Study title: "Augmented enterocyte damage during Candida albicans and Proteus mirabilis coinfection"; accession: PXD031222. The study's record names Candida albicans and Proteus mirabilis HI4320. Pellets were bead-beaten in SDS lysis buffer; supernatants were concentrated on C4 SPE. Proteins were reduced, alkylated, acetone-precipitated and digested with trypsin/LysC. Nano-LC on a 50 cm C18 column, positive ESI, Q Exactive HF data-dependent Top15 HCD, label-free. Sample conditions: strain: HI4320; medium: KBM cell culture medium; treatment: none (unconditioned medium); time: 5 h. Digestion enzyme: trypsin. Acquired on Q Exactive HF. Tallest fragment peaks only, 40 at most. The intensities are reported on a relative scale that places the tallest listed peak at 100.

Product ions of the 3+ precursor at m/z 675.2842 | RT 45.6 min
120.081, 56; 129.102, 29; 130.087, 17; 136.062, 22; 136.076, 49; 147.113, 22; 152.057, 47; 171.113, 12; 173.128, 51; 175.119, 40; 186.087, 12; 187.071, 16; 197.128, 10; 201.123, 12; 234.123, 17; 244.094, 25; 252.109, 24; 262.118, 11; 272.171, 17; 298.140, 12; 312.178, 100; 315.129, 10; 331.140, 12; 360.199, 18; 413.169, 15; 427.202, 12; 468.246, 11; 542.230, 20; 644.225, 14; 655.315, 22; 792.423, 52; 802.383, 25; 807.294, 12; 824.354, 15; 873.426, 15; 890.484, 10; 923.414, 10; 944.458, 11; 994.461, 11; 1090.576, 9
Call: NHC(+57.02)TMYSGEAAFIDDHR
Reliability: 99%
Monoisotopic mass: 2022.8312 Da | Error: -0.2 ppm | Matched intensity: 46% | Source protein: Soluble pyridine nucleotide transhydrogenase (sthA, B4F1H1) | Precursor neutral mass: 2022.831 Da | Order not shown by the fragments: N1-H2, C3-M5, S7-E9
Interpreted peaks: y(1)+ = 175.119, y(2)+ = 312.178, y(3)+ = 427.202, y(4)+ = 542.230, y(5)+ = 655.315, y(6)+ = 802.383, y(7)+ = 873.426, y(8)+ = 944.458, b(2)+ = 252.109, b(5)+ = 644.225, b(6)+ = 807.294, internal GE = 187.071, immonium F = 120.081, immonium Y = 136.076